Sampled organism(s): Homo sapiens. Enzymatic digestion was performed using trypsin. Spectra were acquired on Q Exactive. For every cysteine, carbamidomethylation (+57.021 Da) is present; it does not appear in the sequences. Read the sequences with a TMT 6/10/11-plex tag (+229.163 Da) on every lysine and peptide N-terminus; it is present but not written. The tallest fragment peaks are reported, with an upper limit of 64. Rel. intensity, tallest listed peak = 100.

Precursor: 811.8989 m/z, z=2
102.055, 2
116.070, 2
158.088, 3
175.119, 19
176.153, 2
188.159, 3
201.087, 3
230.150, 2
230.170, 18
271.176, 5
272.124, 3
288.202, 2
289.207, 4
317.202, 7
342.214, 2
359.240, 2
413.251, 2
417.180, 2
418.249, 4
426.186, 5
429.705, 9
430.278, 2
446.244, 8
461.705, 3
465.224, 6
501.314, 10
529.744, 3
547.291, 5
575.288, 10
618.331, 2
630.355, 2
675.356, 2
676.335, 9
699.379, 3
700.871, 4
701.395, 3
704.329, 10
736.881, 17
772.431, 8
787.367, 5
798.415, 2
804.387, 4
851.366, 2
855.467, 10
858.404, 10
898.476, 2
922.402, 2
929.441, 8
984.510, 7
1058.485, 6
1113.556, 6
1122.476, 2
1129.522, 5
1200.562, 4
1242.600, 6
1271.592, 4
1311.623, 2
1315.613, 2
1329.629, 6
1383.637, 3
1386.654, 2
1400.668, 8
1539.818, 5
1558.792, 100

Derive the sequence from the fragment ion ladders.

The neutral mass is 1621.783 Da for the 2+ precursor at m/z 811.8989.

Start at 19.018 (water plus a proton) and follow the y series from the C-terminus:
y1 175.119: +156.101 = R
y2 288.202: +113.083 = L/I
y3 359.240: +71.038 = A
y4 430.278: +71.038 = A
y5 501.314: +71.036 = A
y6 630.355: +129.041 = E
y7 701.395: +71.040 = A
y8 772.431: +71.036 = A
Final y -> MH+: 850.36 = a gap that this step does not resolve

b series, N-terminal end first, starting from the mass of a proton (1.007):
b1 317.202: +316.195 = S with the terminal +229.16
b2 446.244: +129.042 = E
b3 575.288: +129.044 = E
b4 704.329: +129.041 = E
b5 851.366: +147.037 = M(+15.99)
b6 922.402: +71.036 = A
b8 1122.476: +200.074 = a gap that fits A + E (order open)

Peptide: SEEEM(+15.99)AAEAAALR | calculated mass: 1621.782 Da. The steps do not tell L from I, so the letters chosen there are not shown by the ladders.

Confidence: 99%
Peak labels:
102.055	imm E
175.119	y1
230.170	cleaved tag
271.176	y2-17
272.124	internal-AAE
288.202	y2
289.207	a1
317.202	b1
342.214	y3-17
359.240	y3
413.251	y4-17
418.249	a2
430.278	y4
446.244	b2
501.314	y5
547.291	a3
575.288	b3
630.355	y6
676.335	a4
701.395	y7
704.329	b4
772.431	y8
787.367	b5-64
851.366	b5
855.467	y9-64
858.404	b6-64
922.402	b6
929.441	b7-64
984.510	y10-64
1058.485	b8-64
1113.556	y11-64
1122.476	b8
1129.522	b9-64
1200.562	b10-64
1242.600	y12-64
1271.592	b11-64